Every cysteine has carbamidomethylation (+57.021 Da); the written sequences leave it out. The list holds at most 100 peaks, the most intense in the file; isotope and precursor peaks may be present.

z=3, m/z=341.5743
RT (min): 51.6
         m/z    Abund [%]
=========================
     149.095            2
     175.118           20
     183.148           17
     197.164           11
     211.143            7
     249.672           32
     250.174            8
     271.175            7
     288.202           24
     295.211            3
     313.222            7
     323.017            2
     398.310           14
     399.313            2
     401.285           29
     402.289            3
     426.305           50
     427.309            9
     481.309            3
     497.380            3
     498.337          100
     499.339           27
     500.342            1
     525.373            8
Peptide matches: {"KLAIVPILR": "99%"}
Modifications: none
Chemical formula: C49H91N13O10
Theoretical neutral mass: 1021.7012 Da
Error: -0.1 ppm
Matched intensity: 96%
Cleavages seen: 6 of 8
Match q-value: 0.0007
Peak annotations: 175.118 = y1; 183.148 = internal PI-CO; 211.143 = internal PI; 249.672 = y4(2+); 250.174 = y4(2+) M+1; 271.175 = y2-NH3; 288.202 = y2; 295.211 = b3-H2O; 313.222 = b3; 398.310 = a4; 399.313 = a4 M+1; 401.285 = y3; 402.289 = y3 M+1; 426.305 = b4; 427.309 = b4 M+1; 481.309 = y4-NH3; 497.380 = a5; 498.337 = y4; 499.339 = y4 M+1; 500.342 = y4 M+2; 525.373 = b5

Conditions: Conditions of this sample: organism: Homo sapiens; material: dental calculus (archaeological); extract: SP3 protein extraction, trypsin digest. The proteins underwent trypsin digestion. The instrument was Q Exactive.